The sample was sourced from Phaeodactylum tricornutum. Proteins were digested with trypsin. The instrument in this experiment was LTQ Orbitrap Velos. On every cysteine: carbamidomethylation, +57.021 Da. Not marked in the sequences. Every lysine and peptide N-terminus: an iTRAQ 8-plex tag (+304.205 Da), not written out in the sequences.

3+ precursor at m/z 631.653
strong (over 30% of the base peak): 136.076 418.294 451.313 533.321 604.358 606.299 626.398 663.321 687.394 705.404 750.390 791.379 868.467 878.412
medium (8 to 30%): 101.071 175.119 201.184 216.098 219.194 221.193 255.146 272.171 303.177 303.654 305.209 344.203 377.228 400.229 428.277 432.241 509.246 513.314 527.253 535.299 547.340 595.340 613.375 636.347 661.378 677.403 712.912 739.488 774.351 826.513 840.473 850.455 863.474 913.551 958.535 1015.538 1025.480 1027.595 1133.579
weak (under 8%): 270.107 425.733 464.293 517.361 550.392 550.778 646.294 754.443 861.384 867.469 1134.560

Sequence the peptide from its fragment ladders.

The precursor sits at m/z 631.653 with charge 3+, so the neutral mass is 1891.937 Da.

y series | from C-terminus | start H2O + H+ (19.018):
y1 175.119: +156.101 = R
y? 509.246: +334.127 = a gap, left open
y? 606.299: +97.053 = P
y? 663.321: +57.022 = G
y? 791.379: +128.058 = Q
y? 878.412: +87.033 = S
y? 1025.480: +147.068 = F
From the last y ion to the intact peptide (MH+): 867.46 = a gap, left open

b ladder, starting at 1.007 for a proton, read from the N-terminus:
b1 418.294: +417.287 = L/I with the terminal +304.21
b2 533.321: +115.027 = D
b3 604.358: +71.037 = A
b4 705.404: +101.046 = T
b5 868.467: +163.063 = Y
b6 1015.538: +147.071 = F

Combined: LDATYFSQGP<334.127>R. These steps give only the mass of each gap. Leu and Ile weigh the same, so both are written L.

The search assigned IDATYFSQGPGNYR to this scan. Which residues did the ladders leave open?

- GNY: calculated 334.128, observed 334.127
Whole peptide: calculated 1891.937 Da, measured 1891.937.

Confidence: 99%
Annotated peaks: 101.071 -> imm(Q), 136.076 -> imm(Y), 175.119 -> y1, 216.098 -> internal-SQ, 303.654 -> y5^2+, 418.294 -> b1, 509.246 -> y4, 533.321 -> b2, 604.358 -> b3, 606.299 -> y5, 646.294 -> y6-NH3, 663.321 -> y6, 687.394 -> b4-H2O, 705.404 -> b4, 774.351 -> y7-NH3, 791.379 -> y7, 840.473 -> a5, 850.455 -> b5-H2O, 861.384 -> y8-NH3, 868.467 -> b5, 878.412 -> y8, 1015.538 -> b6, 1025.480 -> y9